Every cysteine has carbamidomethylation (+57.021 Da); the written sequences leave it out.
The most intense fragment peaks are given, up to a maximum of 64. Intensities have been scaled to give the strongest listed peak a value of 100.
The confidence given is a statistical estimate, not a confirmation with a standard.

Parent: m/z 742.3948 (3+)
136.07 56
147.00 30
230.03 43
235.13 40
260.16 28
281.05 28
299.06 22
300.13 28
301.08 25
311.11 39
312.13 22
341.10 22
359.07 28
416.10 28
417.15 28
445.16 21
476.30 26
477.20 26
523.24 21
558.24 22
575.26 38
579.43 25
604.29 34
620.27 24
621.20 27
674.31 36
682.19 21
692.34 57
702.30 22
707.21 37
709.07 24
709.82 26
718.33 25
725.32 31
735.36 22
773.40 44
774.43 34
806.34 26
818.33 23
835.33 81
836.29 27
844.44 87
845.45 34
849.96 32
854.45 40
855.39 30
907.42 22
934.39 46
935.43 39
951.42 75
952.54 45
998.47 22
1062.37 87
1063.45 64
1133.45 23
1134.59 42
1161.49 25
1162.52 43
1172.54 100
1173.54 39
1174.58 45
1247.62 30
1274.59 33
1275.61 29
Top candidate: RGDYQGGTVQVIPHITNEIK
How sure: very high, 99%
Other candidates: none close
Modifications: none
Formula: C97H157N29O31
Explained intensity: 38%
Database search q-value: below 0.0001
Source protein: CTP synthase (pyrG, Q110M9)
Observed mass: 2224.163 Da
Residues the ladder does not order: R1-Q5, G6-T8, H14-I15, N17-E18
Marked peaks:
147.00 → y1 +K
260.16 → y2 +I
604.29 → y5 +TNE
854.45 → y7 +HI
951.42 → y8 +P
476.30 → y8^2+
620.27 → b5
835.33 → b8 +GGT
934.39 → b9 +V
1062.37 → b10 +Q
1161.49 → b11 +V
1274.59 → b12 +I
575.26 → b16^3+
818.33 → b8-NH3
311.11 → b3-H2O or b5^2+
523.24 → b10-NH3^2+ or b10-H2O^2+
136.07 → imm Y
836.29 → b8 iso1
952.54 → y8 iso1
1063.45 → b10 iso1
1275.61 → b12 iso1

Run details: Sampled organism(s): Trichodesmium erythraeum IMS101. Experimental condition: strain: IMS101. The protein sample was treated with trypsin for digestion. Spectra from Orbitrap Fusion. The fragment scans are low resolution (about ±0.5 m/z).